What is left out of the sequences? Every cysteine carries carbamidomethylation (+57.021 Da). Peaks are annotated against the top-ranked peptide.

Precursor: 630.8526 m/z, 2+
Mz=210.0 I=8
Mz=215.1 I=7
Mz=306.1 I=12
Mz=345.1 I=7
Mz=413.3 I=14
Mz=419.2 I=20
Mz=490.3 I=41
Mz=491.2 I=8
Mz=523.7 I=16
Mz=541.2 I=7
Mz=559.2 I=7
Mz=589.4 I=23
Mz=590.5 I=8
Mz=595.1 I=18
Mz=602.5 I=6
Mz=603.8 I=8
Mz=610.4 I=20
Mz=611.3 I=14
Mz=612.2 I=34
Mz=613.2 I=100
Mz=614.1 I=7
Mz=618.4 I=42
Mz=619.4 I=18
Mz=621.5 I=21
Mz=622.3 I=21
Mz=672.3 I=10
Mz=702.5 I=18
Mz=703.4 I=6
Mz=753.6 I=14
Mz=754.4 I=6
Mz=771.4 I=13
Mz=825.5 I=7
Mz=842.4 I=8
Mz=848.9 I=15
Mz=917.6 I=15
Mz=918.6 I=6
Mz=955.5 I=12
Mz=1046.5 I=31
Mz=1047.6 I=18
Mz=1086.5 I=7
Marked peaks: y2 +MR at 306.1; y3 +L at 419.2; y4 +A at 490.3; y5 +V at 589.4; y6 +L at 702.5; y8 +SQ at 917.6; y9 +E at 1046.5; y9++ at 523.7; b2 +TL at 215.1; b5 +ESQ at 559.2; b6 +L at 672.3; b7 +V at 771.4; b8 +A at 842.4; b9 +L at 955.5; b10 +M at 1086.5; b4-H2O at 413.3; b5-H2O at 541.2; b8-NH3 at 825.5; y4 13C at 491.2; y5 13C at 590.5; y6 13C at 703.4; y8 13C at 918.6; y9 13C at 1047.6
Peptide call: TLESQLVALMR
Reliability: 99%
Close rivals: none
Calculated monoisotopic mass: 1259.6908 Da
Precursor error: -0.1 ppm
Bond coverage: 8 of 10
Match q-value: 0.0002
Source protein: HECT-type E3 ubiquitin transferase (CHLRE_01g012450v5, A0A2K3E5J0)
Position in protein: 3684-3694
Precursor neutral mass: 1259.691 Da

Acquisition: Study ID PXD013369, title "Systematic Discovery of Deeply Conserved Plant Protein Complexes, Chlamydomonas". organism=Chlamydomonas reinhardtii. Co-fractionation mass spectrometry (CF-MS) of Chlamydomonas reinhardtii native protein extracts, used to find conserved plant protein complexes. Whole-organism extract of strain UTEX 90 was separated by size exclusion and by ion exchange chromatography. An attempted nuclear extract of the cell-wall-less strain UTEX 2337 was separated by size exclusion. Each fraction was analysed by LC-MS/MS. Experimental condition: run type: fraction series; strain: UTEX 2337 (cell wall-less); material: whole cells; extract: nuclear extract (CelLytic PN kit); method: size exclusion fractionation (BioSep-SEC-s4000), Orbitrap Fusion; fraction: 14. The protease here was trypsin. The fragment scans are low resolution (about ±0.5 m/z).